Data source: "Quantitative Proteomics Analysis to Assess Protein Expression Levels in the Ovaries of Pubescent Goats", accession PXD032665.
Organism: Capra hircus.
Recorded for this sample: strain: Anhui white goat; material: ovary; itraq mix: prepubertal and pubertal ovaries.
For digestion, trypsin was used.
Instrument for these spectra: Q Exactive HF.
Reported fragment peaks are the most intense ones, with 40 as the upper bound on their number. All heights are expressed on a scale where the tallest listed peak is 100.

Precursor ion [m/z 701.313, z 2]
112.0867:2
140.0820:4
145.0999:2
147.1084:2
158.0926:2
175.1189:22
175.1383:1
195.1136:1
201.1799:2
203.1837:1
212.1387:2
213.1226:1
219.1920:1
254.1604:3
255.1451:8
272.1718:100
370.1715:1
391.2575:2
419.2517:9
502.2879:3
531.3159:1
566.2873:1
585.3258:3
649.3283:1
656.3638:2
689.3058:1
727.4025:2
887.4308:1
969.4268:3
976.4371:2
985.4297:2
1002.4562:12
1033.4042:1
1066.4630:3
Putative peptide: [+304.2054]-NM[+15.9949]M[+15.9949]AAC[+57.0215]DPR
Confidence: 99%
Next best: nothing close
Mods: an iTRAQ 8-plex tag on the N-terminus, oxidation on M2, oxidation on M3 and carbamidomethylation on C6; Theoretical neutral mass: 1400.6153 Da; Explained intensity: 76%; Order not fixed by the main ion series: A4-D7
Peak labels:
* 175.1189 = y1+
* 272.1718 = y2+
* 689.3058 = y6+
* 419.2517 = b1+
* 566.2873 = b2+
* 158.0926 = y1-NH3+
* 254.1604 = y2-H2O+
* 255.1451 = y2-NH3+
* 370.1715 = y3-NH3+
* 649.3283 = b3-CH4SO+
* 1066.4630 = b7-CH4SO+
* 391.2575 = a1+
* 112.0867 = imm. R-NH3